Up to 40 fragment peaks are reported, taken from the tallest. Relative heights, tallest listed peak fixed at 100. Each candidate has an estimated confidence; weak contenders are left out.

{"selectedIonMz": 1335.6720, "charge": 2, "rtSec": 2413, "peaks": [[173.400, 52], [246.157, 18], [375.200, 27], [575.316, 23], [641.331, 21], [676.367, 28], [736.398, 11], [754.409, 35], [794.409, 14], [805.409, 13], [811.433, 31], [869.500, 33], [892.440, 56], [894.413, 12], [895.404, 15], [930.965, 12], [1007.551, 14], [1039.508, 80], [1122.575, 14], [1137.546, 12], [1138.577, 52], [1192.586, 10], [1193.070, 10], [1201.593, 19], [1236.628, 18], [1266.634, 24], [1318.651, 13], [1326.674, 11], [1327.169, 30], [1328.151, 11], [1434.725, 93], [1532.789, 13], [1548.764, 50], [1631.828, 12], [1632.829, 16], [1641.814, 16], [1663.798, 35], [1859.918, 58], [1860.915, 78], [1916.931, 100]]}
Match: GLVQQDLGPVDNPAQVFSETSLEAR, 0.99
PTMs: none; Formula: C115H184N32O41; Backbone bonds with an ion: 15 of 24; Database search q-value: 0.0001; Organism: Ferrimicrobium acidiphilum
Identified fragments: 246.157 is y(2) | 375.200 is y(3) | 575.316 is y(5) | 676.367 is y(6) | 805.409 is y(7) | 892.440 is y(8) | 1039.508 is y(9) | 1138.577 is y(10) | 1266.634 is y(11) | 1434.725 is y(13) | 1548.764 is y(14) | 1663.798 is y(15) | 1859.918 is y(17) | 1916.931 is y(18) | 641.331 is b(6) | 754.409 is b(7) | 811.433 is b(8) | 1007.551 is b(10) | 1122.575 is b(11) | 1236.628 is b(12) | 1532.789 is b(15) | 1631.828 is b(16) | 1192.586 is y(22)-NH3^2 | 736.398 is b(7)-H2O | 794.409 is b(8)-NH3 | 1326.674 is precursor-H2O^2 | 1327.169 is precursor-NH3^2 | 1632.829 is b(16) iso1 | 1860.915 is y(17) iso1

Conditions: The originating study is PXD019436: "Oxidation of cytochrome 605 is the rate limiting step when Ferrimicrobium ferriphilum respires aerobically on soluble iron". The sample originates from Ferrimicrobium acidiphilum DSM 19497. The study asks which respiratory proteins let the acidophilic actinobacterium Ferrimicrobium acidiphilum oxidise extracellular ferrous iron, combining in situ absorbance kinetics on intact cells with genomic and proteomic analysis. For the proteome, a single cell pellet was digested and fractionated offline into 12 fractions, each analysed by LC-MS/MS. Experimental condition: run type: fraction series; strain: DSM 19497; material: cells; fraction: basic reverse phase fraction 09. Proteins were proteolysed with trypsin. Instrument: Orbitrap Fusion, HCD.